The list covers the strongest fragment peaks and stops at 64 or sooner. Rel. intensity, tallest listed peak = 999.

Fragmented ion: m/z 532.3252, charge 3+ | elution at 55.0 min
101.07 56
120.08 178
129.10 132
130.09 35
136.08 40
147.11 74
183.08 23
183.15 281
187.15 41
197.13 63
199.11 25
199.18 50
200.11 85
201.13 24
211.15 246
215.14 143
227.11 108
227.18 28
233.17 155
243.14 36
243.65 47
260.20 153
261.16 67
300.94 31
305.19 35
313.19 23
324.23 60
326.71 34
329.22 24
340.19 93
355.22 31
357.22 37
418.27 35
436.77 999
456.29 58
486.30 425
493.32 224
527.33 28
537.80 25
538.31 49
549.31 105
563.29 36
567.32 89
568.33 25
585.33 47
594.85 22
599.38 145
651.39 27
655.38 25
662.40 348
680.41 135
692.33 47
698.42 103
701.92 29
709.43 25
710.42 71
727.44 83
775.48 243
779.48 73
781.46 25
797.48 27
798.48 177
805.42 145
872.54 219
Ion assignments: [(101.07, "imm. Q"), (129.10, "y1-H2O+"), (130.09, "y1-NH3+"), (147.11, "y1+"), (215.14, "a2+"), (243.14, "b2+"), (243.65, "y4++"), (260.20, "y2+"), (313.19, "AQL internal"), (340.19, "LPE internal"), (355.22, "y6-H2O++"), (357.22, "KDI internal"), (456.29, "IVKD internal"), (486.30, "y4+"), (567.32, "b5-H2O+"), (585.33, "b5+"), (599.38, "y5+"), (680.41, "b6-H2O+"), (698.42, "b6+"), (709.43, "y6-H2O+"), (710.42, "y6-NH3+"), (727.44, "y6+"), (779.48, "b7-H2O+"), (781.46, "y7-NH3+"), (797.48, "b7+"), (798.48, "y7+")]
Plausible peptides: {"EIVKDIVAQLPEIK": 0.99}
PTMs: none
Molecular formula: C73H127N17O22
Monoisotopic mass: 1593.9342 Da
Error: +12.3 ppm
Explained intensity: 36%
Bonds covered: 9 of 13
Measured neutral mass: 1593.954 Da
Residues the ladder does not order: E1-I2, V3-D5, P11-E12

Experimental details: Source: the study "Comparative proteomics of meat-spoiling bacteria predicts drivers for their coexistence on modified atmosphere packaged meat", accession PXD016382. Experimental condition: material: bacterial cells; medium: meat simulation medium; time: exponential growth phase. The digest was prepared with trypsin. The fragmentation method was HCD, and the measurements were made on Q Exactive HF-X.